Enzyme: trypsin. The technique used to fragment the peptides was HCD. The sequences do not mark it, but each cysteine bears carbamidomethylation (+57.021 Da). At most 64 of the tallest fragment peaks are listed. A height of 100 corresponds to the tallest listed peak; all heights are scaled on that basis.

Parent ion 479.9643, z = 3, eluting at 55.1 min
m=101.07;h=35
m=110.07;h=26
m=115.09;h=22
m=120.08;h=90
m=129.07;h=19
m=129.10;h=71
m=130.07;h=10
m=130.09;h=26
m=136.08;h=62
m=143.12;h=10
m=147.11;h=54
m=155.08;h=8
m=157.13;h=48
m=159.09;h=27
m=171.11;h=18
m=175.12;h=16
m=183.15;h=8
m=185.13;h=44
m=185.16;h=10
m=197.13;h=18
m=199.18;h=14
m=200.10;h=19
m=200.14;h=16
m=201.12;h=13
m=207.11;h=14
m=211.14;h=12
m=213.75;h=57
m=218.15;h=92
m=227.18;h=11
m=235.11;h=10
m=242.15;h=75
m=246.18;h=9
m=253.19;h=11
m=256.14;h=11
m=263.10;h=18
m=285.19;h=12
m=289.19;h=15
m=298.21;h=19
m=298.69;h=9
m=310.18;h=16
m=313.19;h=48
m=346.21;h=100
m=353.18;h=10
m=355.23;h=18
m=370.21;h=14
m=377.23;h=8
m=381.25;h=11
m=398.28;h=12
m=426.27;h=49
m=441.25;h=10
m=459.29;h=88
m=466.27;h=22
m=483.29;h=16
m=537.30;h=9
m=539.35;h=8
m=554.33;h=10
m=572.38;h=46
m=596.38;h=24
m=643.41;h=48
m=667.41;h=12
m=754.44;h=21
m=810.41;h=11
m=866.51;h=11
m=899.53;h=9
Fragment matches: 147.11 y1; 218.15 y2; 289.19 y3; 346.21 y4; 459.29 y5; 572.38 y6; 643.41 y7; 899.53 y10; 185.13 b2; 298.21 b3; 426.27 b4; 539.35 b5; 596.38 b6; 667.41 b7; 866.51 b9; 129.10 y1-H2O; 130.09 y1-NH3; 200.14 y2-H2O; 201.12 y2-NH3; 754.44 y8-NH3; 157.13 a2; 398.28 a4; 129.07 int. GA; 143.12 int. LG-CO; 171.11 int. LG; 199.18 int. LL-CO; 200.10 int. AQ; 227.18 int. LL; 242.15 int. IQ; 313.19 int. AIQ; 355.23 int. IQL; 370.21 int. QLGA; 101.07 imm. Q
Candidates, best first:
1) LAIQLGAQALLGAAK [99%]
Mods: none; Calculated monoisotopic mass: 1436.8715 Da; Intensity explained: 66%; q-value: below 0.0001; Protein: Pyrroline-5-carboxylate reductase 2 (PYCR2, Q96C36); Protein's organism: Homo sapiens